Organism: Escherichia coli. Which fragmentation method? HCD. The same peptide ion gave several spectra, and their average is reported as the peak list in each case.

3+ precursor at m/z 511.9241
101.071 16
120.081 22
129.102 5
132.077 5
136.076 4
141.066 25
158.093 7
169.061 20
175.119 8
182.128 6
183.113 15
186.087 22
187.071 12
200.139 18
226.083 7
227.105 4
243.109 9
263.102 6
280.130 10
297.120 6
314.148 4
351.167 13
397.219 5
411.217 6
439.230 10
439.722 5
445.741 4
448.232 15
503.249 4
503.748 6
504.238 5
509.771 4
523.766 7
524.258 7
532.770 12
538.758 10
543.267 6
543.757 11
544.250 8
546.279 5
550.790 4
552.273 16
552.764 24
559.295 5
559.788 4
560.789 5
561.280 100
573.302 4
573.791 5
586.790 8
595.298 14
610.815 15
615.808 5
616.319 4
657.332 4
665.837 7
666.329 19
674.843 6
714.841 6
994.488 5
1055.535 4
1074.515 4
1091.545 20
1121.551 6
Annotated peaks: 101.071 is Q immonium | 129.102 is y1-H2O | 158.093 is a2 | 169.061 is b2-NH3 | 186.087 is b2 | 297.120 is b3-NH3 | 314.148 is b3 | 573.302 is y6-NH3 | 610.815 is y12(2+) | 665.837 is y13-H2O(2+) | 666.329 is y13-NH3(2+) | 674.843 is y13(2+)
Sequence: GQQSIIDAMDITGGK, 60%